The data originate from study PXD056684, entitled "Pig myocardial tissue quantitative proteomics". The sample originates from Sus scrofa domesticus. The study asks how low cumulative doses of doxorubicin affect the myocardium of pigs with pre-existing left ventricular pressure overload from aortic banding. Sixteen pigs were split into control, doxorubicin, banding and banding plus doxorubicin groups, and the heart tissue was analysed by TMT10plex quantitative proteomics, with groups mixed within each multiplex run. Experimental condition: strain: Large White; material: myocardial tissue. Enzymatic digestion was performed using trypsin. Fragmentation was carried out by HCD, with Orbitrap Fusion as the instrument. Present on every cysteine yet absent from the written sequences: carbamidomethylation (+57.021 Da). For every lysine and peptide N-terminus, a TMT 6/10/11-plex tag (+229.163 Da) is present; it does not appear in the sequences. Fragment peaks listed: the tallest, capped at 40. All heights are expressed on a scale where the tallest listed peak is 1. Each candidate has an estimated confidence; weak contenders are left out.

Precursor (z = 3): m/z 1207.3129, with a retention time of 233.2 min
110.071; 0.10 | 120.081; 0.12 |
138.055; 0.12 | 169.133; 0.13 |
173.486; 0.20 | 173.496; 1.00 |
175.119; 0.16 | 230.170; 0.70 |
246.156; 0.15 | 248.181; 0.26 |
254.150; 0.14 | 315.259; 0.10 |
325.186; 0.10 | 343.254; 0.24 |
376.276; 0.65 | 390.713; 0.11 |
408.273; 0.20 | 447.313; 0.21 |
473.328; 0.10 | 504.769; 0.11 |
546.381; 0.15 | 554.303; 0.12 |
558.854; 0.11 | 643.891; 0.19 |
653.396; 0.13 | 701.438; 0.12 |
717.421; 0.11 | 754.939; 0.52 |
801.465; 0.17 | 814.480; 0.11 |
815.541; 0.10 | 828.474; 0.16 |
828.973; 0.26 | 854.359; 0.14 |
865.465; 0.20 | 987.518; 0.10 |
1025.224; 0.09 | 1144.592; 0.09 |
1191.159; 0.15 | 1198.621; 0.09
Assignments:
mz,ion
376.276,y1
447.313,y2
546.381,y3
865.465,y6
815.541,b3
408.273,b3^2
558.854,b6^2
754.939,b10^2
828.474,b11^2
801.465,y6-CH4SO
643.891,b8-H2O^2
717.421,b9-H2O^2
254.150,internal PVG
325.186,internal PVGA
120.081,F immonium
230.170,cleaved tag
828.973,b11^2 iso1
Ranked matches: {"KLDSLTTSFGFPVGAATLM(ox)DEVGM(ox)DVAK": "90%"}
Mods: oxidation on M19 and oxidation on M24; Precursor mass error: +1.0 ppm; Share of listed intensity explained: 51%; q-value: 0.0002; Observed mass: 3618.917 Da